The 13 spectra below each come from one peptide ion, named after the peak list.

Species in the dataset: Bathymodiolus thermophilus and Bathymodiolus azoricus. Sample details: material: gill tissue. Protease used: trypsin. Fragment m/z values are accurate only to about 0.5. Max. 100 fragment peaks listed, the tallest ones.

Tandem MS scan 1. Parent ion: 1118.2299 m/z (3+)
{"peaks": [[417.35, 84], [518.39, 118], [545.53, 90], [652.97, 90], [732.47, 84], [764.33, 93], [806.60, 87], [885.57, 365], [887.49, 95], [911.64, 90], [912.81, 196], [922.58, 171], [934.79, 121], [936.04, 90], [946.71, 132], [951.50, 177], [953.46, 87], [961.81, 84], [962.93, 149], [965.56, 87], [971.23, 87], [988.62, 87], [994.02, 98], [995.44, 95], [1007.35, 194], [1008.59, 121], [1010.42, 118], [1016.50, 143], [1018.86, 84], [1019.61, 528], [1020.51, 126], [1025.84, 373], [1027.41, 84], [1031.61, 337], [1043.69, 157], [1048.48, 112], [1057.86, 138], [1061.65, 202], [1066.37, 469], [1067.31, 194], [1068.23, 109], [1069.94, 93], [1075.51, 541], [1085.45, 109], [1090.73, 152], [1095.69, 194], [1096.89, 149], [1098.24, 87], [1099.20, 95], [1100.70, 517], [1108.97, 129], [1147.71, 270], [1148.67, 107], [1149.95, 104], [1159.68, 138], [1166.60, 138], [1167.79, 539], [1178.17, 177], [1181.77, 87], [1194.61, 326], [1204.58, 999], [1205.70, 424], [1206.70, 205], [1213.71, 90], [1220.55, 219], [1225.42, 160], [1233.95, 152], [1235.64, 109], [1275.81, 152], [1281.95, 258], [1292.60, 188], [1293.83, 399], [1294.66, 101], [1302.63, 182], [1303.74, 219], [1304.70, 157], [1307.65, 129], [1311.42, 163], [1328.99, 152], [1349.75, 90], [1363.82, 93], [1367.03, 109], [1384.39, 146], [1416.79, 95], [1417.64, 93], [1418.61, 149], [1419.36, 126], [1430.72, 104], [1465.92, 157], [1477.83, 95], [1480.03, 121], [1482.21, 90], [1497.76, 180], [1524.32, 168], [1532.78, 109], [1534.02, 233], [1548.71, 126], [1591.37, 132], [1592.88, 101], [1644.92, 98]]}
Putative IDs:
1. TTIHGLGGNDTLKGGATNDILVGGAGDDTLTGAGGR	90%
Formula: C138H230N44O53
Calculated monoisotopic mass: 3351.6655 Da
Mass error: +0.7 ppm
Peaks accounted for: 417.35 = y5; 518.39 = y6; 732.47 = y8; 912.81 = b19²⁺; 1019.61 = y11; 1020.51 = y11 isotope; 1025.84 = b21²⁺; 1066.37 = b22-H2O²⁺; 1075.51 = b22²⁺; 1090.73 = y12; 1147.71 = y13; 1148.67 = y13 isotope; 1167.79 = b25²⁺; 1194.61 = y26²⁺; 1204.58 = y14; 1205.70 = y14 isotope; 1303.74 = y15; 1304.70 = y15 isotope; 1311.42 = b28²⁺; 1416.79 = y16; 1417.64 = y16 isotope; 1418.61 = b30²⁺; 1532.78 = b33²⁺; 1644.92 = y18

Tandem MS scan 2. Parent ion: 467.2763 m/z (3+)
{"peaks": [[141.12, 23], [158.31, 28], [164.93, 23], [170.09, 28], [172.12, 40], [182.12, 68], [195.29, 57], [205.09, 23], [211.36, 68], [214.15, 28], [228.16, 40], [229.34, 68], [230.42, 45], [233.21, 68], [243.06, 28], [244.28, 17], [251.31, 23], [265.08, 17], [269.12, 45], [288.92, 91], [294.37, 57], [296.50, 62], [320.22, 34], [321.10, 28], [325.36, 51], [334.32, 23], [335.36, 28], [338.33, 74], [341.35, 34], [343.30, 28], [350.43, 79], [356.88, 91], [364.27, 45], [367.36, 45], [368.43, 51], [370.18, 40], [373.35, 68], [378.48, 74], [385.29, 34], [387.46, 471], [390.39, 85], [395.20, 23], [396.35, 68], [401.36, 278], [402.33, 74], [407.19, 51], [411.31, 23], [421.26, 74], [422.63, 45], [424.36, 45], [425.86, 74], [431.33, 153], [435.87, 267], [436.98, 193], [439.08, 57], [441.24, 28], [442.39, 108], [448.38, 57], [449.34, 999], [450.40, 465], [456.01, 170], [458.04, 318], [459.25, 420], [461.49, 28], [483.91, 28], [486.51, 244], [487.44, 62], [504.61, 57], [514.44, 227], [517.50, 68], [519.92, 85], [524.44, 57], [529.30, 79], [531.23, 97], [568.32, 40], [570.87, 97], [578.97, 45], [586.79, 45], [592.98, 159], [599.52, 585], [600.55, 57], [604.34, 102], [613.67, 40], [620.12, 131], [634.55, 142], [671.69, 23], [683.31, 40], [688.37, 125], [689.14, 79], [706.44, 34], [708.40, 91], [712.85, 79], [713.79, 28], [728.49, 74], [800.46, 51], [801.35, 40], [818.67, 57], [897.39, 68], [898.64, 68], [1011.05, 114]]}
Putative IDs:
1. QTDTAGNILIIIK	90%
Formula: C62H110N16O20
Calculated monoisotopic mass: 1398.8082 Da
Mass error: -0.8 ppm
Peaks accounted for: 356.88 = y6²⁺; 373.35 = y3; 401.36 = b8²⁺; 442.39 = y8²⁺; 458.04 = b9²⁺; 486.51 = y4; 487.44 = y4 isotope; 514.44 = b10²⁺; 570.87 = b11²⁺; 599.52 = y5; 600.55 = y5 isotope; 688.37 = b7

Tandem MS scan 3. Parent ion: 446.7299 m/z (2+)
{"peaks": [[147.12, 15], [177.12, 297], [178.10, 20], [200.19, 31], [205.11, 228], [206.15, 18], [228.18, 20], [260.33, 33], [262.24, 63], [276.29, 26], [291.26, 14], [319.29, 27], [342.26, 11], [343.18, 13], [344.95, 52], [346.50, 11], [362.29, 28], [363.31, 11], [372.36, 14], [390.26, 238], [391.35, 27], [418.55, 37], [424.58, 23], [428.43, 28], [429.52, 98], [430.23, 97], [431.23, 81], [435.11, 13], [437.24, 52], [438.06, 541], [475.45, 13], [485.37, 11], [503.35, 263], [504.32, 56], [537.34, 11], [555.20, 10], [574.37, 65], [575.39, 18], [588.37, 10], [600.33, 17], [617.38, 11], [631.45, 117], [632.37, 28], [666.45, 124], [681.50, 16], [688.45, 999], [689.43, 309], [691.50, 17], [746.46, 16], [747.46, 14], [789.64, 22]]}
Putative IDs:
1. GFGGALNEK	99%
Formula: C39H61N11O13
Calculated monoisotopic mass: 891.4450 Da
Mass error: +0.2 ppm
Peaks accounted for: 177.12 = a2; 205.11 = b2; 262.24 = b3; 276.29 = y2; 319.29 = b4; 344.95 = y7²⁺; 362.29 = a5; 390.26 = y3 or b5; 438.06 = precursor-H2O²⁺; 503.35 = y4 or b6; 574.37 = y5; 575.39 = y5 isotope; 631.45 = y6; 632.37 = y6 isotope; 688.45 = y7; 689.43 = y7 isotope

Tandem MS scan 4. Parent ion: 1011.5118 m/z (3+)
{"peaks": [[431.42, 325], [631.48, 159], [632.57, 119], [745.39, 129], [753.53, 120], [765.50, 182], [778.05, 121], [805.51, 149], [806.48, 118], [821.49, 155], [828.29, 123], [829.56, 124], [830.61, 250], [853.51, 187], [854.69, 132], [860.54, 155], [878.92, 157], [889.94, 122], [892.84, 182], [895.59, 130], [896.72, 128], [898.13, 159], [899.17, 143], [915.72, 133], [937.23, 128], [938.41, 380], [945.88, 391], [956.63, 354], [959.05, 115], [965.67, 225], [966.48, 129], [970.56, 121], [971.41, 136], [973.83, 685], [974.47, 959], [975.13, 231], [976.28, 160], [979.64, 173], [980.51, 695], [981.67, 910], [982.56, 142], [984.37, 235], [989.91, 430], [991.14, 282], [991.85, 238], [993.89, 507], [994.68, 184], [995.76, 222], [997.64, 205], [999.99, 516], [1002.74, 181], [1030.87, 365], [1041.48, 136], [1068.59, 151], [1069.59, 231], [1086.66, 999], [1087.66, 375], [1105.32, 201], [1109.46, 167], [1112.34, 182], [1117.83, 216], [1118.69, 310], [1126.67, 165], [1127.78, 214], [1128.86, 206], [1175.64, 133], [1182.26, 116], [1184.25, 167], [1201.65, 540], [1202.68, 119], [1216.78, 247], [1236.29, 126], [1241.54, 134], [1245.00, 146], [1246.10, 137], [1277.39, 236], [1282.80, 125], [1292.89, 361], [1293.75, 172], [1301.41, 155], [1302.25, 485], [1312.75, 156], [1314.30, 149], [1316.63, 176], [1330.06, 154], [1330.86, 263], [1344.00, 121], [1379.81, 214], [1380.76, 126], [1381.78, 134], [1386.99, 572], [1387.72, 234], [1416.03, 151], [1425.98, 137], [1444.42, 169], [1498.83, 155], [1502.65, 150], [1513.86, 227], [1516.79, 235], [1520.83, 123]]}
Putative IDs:
1. NSWGSVQTLIPEEIVYVDDQQSIGLNK	90%
Formula: C134H210N34O46
Calculated monoisotopic mass: 3031.5138 Da
Mass error: -0.1 ppm
Peaks accounted for: 431.42 = y4; 631.48 = y6 or b6; 778.05 = b14²⁺; 860.54 = b8; 974.47 = y17²⁺; 1002.74 = y9; 1030.87 = y18²⁺; 1086.66 = b10; 1087.66 = b10 isotope; 1117.83 = y10; 1201.65 = b21²⁺ or y21²⁺; 1216.78 = y11; 1292.89 = b23-H2O²⁺; 1312.75 = b12; 1379.81 = y12; 1380.76 = y12 isotope; 1386.99 = b25²⁺

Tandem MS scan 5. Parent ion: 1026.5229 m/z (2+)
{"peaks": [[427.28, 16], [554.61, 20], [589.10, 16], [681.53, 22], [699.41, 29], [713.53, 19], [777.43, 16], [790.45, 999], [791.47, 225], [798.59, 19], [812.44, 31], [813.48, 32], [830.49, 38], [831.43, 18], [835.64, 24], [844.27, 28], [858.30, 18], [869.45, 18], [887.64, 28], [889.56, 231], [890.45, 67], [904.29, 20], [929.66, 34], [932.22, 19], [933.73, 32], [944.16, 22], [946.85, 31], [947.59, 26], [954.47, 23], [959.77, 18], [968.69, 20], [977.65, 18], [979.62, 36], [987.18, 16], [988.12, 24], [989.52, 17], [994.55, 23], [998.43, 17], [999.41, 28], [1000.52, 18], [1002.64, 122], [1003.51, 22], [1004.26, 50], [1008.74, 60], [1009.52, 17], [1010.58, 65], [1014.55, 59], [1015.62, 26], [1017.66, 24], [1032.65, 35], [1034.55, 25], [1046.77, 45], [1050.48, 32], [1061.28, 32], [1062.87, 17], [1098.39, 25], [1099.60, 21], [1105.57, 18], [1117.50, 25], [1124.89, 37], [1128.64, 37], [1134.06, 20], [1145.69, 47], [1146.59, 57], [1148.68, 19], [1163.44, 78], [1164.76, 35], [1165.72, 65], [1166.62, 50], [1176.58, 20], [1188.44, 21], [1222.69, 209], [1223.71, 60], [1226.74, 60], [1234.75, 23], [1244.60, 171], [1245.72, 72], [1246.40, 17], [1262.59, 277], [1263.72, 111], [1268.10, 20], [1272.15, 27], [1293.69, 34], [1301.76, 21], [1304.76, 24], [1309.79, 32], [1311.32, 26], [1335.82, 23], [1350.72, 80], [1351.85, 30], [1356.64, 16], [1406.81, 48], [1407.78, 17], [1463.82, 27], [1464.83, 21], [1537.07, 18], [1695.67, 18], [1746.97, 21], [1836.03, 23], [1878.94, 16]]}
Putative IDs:
1. SEGSGVEALGYLVPNYQLR	90%
Formula: C91H142N24O30
Calculated monoisotopic mass: 2051.0324 Da
Mass error: -0.5 ppm
Peaks accounted for: 699.41 = b8-H2O; 790.45 = y6; 791.47 = y6 isotope; 812.44 = b9-H2O; 830.49 = b9; 831.43 = b9 isotope; 869.45 = b10-H2O; 889.56 = y7; 890.45 = y7 isotope; 1002.64 = y8; 1003.51 = y8 isotope; 1017.66 = precursor-H2O²⁺; 1050.48 = b11; 1145.69 = b12-H2O; 1163.44 = b12; 1165.72 = y9; 1166.62 = y9 isotope; 1222.69 = y10; 1223.71 = y10 isotope; 1244.60 = b13-H2O; 1245.72 = b13-H2O isotope; 1262.59 = b13; 1263.72 = b13 isotope; 1335.82 = y11; 1406.81 = y12; 1407.78 = y12 isotope; 1746.97 = b17-H2O; 1836.03 = y17

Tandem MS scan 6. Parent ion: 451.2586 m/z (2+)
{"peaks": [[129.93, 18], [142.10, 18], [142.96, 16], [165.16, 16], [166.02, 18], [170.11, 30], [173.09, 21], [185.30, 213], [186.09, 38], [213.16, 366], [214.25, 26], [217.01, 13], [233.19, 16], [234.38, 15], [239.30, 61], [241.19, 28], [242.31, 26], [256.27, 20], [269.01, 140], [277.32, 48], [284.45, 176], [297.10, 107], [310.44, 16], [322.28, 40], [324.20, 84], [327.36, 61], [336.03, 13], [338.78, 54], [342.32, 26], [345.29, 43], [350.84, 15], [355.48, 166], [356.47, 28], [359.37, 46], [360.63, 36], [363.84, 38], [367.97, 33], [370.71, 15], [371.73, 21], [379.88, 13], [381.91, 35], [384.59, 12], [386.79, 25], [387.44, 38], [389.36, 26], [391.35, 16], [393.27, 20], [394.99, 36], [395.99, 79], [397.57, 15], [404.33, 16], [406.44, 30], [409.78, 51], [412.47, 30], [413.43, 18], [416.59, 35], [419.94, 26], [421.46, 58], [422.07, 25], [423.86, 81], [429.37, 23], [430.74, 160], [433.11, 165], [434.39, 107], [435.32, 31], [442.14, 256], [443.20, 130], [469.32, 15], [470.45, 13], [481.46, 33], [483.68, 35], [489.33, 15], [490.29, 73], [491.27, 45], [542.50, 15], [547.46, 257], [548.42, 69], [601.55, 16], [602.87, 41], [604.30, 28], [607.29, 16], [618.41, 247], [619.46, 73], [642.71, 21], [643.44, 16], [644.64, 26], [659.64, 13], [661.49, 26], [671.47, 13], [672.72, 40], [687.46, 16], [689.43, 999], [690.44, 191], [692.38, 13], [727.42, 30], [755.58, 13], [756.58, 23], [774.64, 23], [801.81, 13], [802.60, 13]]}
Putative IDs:
1. VLAAGGTANK	99%
Formula: C38H68N12O13
Calculated monoisotopic mass: 900.5029 Da
Mass error: -0.3 ppm
Peaks accounted for: 185.30 = a2; 213.16 = b2; 284.45 = b3; 327.36 = a4; 355.48 = b4; 356.47 = b4 isotope; 412.47 = b5; 433.11 = y4; 442.14 = precursor-H2O²⁺; 490.29 = y5; 547.46 = y6; 548.42 = y6 isotope; 618.41 = y7; 619.46 = y7 isotope; 689.43 = y8; 690.44 = y8 isotope

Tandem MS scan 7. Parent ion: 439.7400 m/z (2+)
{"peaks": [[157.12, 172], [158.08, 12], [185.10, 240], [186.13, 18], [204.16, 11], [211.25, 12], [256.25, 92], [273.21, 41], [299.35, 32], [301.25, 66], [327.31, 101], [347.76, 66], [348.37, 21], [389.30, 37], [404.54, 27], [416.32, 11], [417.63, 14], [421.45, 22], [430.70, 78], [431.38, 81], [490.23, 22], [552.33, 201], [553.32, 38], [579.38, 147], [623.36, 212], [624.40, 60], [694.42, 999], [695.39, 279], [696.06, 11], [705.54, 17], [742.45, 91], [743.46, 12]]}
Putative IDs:
1. ALAAYNAGK	99%
Formula: C39H63N11O12
Calculated monoisotopic mass: 877.4658 Da
Mass error: -0.4 ppm
Peaks accounted for: 157.12 = a2; 185.10 = b2; 204.16 = y2; 256.25 = b3; 299.35 = a4; 327.31 = b4; 347.76 = y7²⁺; 389.30 = y4; 404.54 = y8²⁺; 430.70 = precursor-H2O²⁺; 490.23 = b5; 552.33 = y5; 553.32 = y5 isotope; 623.36 = y6; 624.40 = y6 isotope; 694.42 = y7; 695.39 = y7 isotope

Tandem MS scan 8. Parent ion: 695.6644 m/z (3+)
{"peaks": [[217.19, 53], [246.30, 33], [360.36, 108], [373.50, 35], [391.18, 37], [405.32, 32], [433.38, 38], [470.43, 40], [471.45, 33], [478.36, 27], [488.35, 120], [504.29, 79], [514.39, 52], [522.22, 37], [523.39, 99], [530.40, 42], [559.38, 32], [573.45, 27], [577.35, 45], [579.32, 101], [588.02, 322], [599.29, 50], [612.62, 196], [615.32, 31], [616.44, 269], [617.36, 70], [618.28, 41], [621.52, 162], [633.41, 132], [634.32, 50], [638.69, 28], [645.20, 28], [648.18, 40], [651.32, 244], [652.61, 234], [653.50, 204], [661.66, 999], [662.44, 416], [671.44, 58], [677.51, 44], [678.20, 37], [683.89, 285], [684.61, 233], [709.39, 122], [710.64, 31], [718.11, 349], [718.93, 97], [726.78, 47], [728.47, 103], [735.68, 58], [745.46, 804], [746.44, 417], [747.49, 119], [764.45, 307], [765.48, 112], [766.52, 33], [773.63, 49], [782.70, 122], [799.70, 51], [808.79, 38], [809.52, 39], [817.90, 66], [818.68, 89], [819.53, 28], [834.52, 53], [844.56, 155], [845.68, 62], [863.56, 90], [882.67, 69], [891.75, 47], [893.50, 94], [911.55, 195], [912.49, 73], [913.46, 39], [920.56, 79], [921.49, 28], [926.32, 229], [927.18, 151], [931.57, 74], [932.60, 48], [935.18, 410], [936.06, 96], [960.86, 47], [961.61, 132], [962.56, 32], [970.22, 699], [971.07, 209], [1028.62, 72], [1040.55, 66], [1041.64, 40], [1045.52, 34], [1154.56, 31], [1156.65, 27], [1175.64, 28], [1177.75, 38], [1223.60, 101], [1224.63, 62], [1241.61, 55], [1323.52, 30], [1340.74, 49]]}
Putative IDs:
1. SESFAELFENSVEQQNVK	99%
Formula: C90H137N23O34
Calculated monoisotopic mass: 2083.9698 Da
Mass error: +0.7 ppm
Peaks accounted for: 217.19 = b2; 246.30 = y2; 360.36 = y3; 488.35 = y4; 504.29 = b5-H2O; 522.22 = b5; 523.39 = y9²⁺; 588.02 = y10²⁺; 612.62 = b11-H2O²⁺; 616.44 = y5; 617.36 = y5 isotope; 621.52 = b11²⁺; 633.41 = b6-H2O; 634.32 = b6-H2O isotope; 651.32 = b6; 652.61 = y11-H2O²⁺; 661.66 = y11²⁺; 718.11 = y12²⁺; 728.47 = y6-NH3; 745.46 = y6; 746.44 = y6 isotope; 764.45 = b7; 765.48 = b7 isotope; 782.70 = y13²⁺; 844.56 = y7; 845.68 = y7 isotope; 863.56 = b15²⁺; 893.50 = b8-H2O; 911.55 = b8 or b16-H2O²⁺; 920.56 = b16²⁺; 931.57 = y8; 932.60 = y8 isotope; 935.18 = y16²⁺; 970.22 = b17²⁺; 1028.62 = y9-NH3; 1040.55 = b9; 1041.64 = b9 isotope; 1045.52 = y9; 1154.56 = b10; 1156.65 = y10-H2O; 1223.60 = b11-H2O; 1241.61 = b11; 1340.74 = b12

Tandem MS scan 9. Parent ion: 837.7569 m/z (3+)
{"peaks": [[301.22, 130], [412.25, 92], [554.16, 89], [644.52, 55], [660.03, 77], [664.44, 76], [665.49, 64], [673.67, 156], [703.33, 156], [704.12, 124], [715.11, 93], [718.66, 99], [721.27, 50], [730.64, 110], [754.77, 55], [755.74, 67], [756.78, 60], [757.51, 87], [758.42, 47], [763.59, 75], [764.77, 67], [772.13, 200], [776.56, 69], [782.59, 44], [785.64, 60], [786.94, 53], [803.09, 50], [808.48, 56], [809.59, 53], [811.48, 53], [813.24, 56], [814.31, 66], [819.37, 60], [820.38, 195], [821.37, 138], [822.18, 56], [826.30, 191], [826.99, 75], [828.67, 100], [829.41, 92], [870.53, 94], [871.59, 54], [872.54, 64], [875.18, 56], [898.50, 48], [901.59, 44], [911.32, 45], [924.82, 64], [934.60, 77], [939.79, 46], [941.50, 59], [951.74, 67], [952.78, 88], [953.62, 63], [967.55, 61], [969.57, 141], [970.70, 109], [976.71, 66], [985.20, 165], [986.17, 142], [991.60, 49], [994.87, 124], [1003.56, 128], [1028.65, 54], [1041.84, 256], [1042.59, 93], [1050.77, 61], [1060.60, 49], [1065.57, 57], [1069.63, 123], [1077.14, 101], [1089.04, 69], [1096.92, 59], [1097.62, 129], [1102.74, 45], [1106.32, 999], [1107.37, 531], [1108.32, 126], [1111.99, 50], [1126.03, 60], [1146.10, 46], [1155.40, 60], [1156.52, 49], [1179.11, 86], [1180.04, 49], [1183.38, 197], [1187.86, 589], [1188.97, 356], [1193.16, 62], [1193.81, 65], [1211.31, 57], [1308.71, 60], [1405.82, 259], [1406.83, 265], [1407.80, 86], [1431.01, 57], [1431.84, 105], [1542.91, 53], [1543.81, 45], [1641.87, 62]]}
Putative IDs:
1. HYEITLIVHPDQSSQVGTMLDK	99%
Formula: C110H175N29O36S
Calculated monoisotopic mass: 2510.2475 Da
Mass error: +0.5 ppm
Peaks accounted for: 301.22 = b2; 412.25 = b3-H2O; 554.16 = b9²⁺; 644.52 = b5; 660.03 = b11²⁺; 664.44 = y6; 703.33 = y13²⁺; 715.11 = b12-H2O²⁺; 757.51 = b6; 758.42 = b6 isotope; 772.13 = y14²⁺; 870.53 = b7; 871.59 = b7 isotope; 875.18 = b15²⁺; 934.60 = y17²⁺; 969.57 = b8; 970.70 = b8 isotope; 985.20 = y18²⁺; 1003.56 = b18²⁺; 1041.84 = y19²⁺; 1065.57 = y10; 1106.32 = y20²⁺; 1183.38 = b21²⁺; 1187.86 = y21²⁺; 1193.81 = y11; 1308.71 = y12; 1405.82 = y13; 1406.83 = y13 isotope; 1542.91 = y14; 1543.81 = y14 isotope; 1641.87 = y15

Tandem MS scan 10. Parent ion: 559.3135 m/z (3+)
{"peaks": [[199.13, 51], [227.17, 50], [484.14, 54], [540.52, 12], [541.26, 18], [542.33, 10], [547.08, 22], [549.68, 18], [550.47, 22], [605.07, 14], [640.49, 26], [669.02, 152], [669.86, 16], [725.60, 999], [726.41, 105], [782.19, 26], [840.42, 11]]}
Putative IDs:
1. LIIGAEGSFVGIDKEK	90%
Formula: C76H126N18O24
Calculated monoisotopic mass: 1674.9192 Da
Mass error: -0.3 ppm
Peaks accounted for: 227.17 = b2; 484.14 = y14³⁺; 640.49 = y12²⁺; 669.02 = y13²⁺; 725.60 = y14²⁺; 782.19 = y15²⁺

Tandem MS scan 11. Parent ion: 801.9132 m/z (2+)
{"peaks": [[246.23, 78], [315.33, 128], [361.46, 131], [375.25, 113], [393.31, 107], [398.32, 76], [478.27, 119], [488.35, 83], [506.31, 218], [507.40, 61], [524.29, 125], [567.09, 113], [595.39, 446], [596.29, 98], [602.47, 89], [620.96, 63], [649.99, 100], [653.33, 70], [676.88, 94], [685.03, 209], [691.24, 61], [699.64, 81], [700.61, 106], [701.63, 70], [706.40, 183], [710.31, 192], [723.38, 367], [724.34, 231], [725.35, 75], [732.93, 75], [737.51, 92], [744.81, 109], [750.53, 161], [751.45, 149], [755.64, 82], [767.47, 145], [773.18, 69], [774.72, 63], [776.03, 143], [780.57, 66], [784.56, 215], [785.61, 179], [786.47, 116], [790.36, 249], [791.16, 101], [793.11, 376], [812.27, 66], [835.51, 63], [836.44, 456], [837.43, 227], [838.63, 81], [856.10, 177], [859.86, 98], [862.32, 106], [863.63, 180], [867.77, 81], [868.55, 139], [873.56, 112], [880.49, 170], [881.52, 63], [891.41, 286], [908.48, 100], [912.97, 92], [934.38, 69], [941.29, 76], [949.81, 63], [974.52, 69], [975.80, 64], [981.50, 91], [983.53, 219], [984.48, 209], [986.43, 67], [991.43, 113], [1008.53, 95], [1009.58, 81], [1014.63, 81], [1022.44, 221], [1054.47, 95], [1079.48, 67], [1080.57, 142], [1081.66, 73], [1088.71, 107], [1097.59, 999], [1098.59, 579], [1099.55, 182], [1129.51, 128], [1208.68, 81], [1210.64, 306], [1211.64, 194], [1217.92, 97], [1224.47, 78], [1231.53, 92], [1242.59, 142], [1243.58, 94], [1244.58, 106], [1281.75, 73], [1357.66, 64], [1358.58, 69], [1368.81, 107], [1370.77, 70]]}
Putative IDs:
1. YASAINFIQAYDVK	99%
Formula: C75H111N17O22
Calculated monoisotopic mass: 1601.8090 Da
Mass error: +1.8 ppm
Peaks accounted for: 246.23 = y2; 375.25 = b4-H2O; 393.31 = b4; 478.27 = a5; 488.35 = b5-H2O; 506.31 = b5; 507.40 = b5 isotope; 524.29 = y4; 595.39 = y5; 596.29 = y5 isotope; 685.03 = y12²⁺; 706.40 = y6-NH3; 723.38 = y6; 767.47 = b7; 793.11 = precursor-H2O²⁺; 836.44 = y7; 837.43 = y7 isotope; 880.49 = b8; 881.52 = b8 isotope; 983.53 = y8; 991.43 = b9-NH3; 1008.53 = b9; 1080.57 = y9-NH3; 1081.66 = y9-NH3 isotope; 1097.59 = y9; 1098.59 = y9 isotope; 1210.64 = y10; 1211.64 = y10 isotope; 1242.59 = b11; 1243.58 = b11 isotope; 1281.75 = y11; 1357.66 = b12; 1358.58 = b12 isotope; 1368.81 = y12

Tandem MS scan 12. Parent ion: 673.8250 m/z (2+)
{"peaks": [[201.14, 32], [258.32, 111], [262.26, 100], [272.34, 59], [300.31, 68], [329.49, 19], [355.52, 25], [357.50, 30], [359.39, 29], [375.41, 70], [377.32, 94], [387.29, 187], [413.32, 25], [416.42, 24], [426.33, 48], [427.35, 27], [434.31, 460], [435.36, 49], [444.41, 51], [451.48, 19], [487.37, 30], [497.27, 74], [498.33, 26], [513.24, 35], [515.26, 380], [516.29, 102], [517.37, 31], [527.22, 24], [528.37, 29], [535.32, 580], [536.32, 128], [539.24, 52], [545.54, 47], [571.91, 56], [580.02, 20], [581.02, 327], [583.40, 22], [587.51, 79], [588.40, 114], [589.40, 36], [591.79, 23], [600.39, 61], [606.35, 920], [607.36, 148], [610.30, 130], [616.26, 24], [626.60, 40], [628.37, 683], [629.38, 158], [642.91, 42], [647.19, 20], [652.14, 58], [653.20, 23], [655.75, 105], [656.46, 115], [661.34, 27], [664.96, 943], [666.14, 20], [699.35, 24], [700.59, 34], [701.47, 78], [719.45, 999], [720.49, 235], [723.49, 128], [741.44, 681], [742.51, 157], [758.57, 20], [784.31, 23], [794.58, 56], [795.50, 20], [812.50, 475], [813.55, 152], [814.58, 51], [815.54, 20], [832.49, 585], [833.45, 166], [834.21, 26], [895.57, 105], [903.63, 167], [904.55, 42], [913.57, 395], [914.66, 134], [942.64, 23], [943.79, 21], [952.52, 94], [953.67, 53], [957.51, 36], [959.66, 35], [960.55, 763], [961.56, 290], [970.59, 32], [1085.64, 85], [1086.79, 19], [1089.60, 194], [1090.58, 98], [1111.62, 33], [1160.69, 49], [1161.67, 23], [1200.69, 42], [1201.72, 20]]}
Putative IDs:
1. DAAEGAILATGDDK	99%
Formula: C55H91N15O24
Calculated monoisotopic mass: 1345.6361 Da
Mass error: -0.5 ppm
Peaks accounted for: 258.32 = b3; 262.26 = y2; 377.32 = y3; 387.29 = b4; 426.33 = b5-H2O; 434.31 = y4; 435.36 = y4 isotope; 487.37 = a6; 497.27 = b6-H2O; 498.33 = b6-H2O isotope; 515.26 = b6; 516.29 = b6 isotope; 535.32 = y5; 536.32 = y5 isotope; 581.02 = y12²⁺; 588.40 = y6-H2O; 600.39 = a7; 606.35 = y6; 607.36 = y6 isotope; 610.30 = b7-H2O; 628.37 = b7; 629.38 = b7 isotope; 664.96 = precursor-H2O²⁺; 701.47 = y7-H2O; 719.45 = y7; 720.49 = y7 isotope; 723.49 = b8-H2O; 741.44 = b8; 742.51 = b8 isotope; 812.50 = b9; 813.55 = b9 isotope; 832.49 = y8; 833.45 = y8 isotope; 895.57 = b10-H2O; 903.63 = y9; 904.55 = y9 isotope; 913.57 = b10; 914.66 = b10 isotope; 952.52 = b11-H2O; 953.67 = b11-H2O isotope; 960.55 = y10; 961.56 = y10 isotope; 970.59 = b11; 1085.64 = b12; 1086.79 = b12 isotope; 1089.60 = y11; 1090.58 = y11 isotope; 1160.69 = y12; 1161.67 = y12 isotope; 1200.69 = b13; 1201.72 = b13 isotope

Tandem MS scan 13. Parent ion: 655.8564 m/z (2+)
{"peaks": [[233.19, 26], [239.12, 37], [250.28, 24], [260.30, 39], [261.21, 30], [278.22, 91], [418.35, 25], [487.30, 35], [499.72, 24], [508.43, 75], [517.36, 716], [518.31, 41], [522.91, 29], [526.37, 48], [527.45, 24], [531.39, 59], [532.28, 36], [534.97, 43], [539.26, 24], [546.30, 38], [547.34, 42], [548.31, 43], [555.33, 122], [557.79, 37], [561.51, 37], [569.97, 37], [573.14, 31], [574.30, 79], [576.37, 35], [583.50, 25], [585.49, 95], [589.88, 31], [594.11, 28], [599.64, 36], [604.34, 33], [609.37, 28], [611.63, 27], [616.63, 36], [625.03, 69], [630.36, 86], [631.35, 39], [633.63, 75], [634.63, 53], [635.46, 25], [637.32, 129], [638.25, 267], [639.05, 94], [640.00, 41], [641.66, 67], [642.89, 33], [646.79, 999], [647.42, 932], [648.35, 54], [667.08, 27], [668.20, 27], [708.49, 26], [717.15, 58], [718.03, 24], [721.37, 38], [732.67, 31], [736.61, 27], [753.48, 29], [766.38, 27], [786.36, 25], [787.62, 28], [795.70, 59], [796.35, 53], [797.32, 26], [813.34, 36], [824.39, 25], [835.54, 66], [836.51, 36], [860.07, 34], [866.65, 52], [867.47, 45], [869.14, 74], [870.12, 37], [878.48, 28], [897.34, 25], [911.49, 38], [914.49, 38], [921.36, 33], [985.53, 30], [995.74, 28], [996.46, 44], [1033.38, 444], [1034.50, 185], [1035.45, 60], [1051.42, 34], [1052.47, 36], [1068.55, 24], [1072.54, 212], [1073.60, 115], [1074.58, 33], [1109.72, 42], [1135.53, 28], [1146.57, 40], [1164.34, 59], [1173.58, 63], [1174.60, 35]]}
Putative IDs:
1. HTSAQEVANIIK	99%
Formula: C56H95N17O19
Calculated monoisotopic mass: 1309.6990 Da
Mass error: -0.6 ppm
Peaks accounted for: 239.12 = b2; 487.30 = y4; 517.36 = b10-H2O²⁺; 637.32 = b6-NH3; 646.79 = precursor-H2O²⁺; 786.36 = y7; 824.39 = b8; 914.49 = y8; 921.36 = b9-NH3; 985.53 = y9; 1033.38 = b10-H2O; 1051.42 = b10; 1072.54 = y10; 1073.60 = y10 isotope; 1146.57 = b11-H2O; 1173.58 = y11; 1174.60 = y11 isotope